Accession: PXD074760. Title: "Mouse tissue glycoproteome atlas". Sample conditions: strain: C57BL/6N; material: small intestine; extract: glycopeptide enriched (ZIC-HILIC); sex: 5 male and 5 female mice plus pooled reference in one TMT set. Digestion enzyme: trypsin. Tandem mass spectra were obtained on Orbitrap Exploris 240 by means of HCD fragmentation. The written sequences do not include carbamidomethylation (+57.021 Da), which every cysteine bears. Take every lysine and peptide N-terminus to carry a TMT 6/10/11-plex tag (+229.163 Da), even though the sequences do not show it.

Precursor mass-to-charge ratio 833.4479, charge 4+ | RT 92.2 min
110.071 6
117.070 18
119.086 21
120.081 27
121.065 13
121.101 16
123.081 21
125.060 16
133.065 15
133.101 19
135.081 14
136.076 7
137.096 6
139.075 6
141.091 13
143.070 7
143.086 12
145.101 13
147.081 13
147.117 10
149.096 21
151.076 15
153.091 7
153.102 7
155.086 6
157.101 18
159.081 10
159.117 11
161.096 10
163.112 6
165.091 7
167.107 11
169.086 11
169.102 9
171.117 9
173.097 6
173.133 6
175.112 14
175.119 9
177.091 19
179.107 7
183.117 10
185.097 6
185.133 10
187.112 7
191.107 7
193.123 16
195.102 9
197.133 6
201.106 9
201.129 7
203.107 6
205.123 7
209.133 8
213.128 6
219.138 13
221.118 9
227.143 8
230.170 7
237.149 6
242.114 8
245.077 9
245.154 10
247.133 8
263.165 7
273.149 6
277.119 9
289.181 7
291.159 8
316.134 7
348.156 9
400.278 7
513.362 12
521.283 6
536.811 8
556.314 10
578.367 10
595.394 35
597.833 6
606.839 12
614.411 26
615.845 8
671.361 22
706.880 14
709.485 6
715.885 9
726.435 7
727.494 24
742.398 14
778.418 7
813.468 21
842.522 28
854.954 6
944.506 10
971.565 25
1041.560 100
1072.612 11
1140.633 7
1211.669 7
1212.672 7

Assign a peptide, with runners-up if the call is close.
- AVLTIDETGTEAAAATVFEAVPMSMPPILR (prob. 0.99)

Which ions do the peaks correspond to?
  175.119 y1
  595.394 y5
  726.435 y6
  813.468 y7
  944.506 y8
  1041.560 y9
  521.283 y9++
  1140.633 y10
  1211.669 y11
  400.278 b2
  513.362 b3
  614.411 b4
  727.494 b5
  842.522 b6
  971.565 b7
  1072.612 b8
  578.367 y5-NH3
  709.485 b5-H2O
  1212.672 b10-H2O
  316.134 internal-PMS
  348.156 internal-FEA
  120.081 immonium F
  230.170 cleaved tag

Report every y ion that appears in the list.
y1, y5, y6, y7, y8, y9, y10 and y11.

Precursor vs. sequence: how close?
The computed m/z is 833.4436; the error is therefore +5.1 ppm.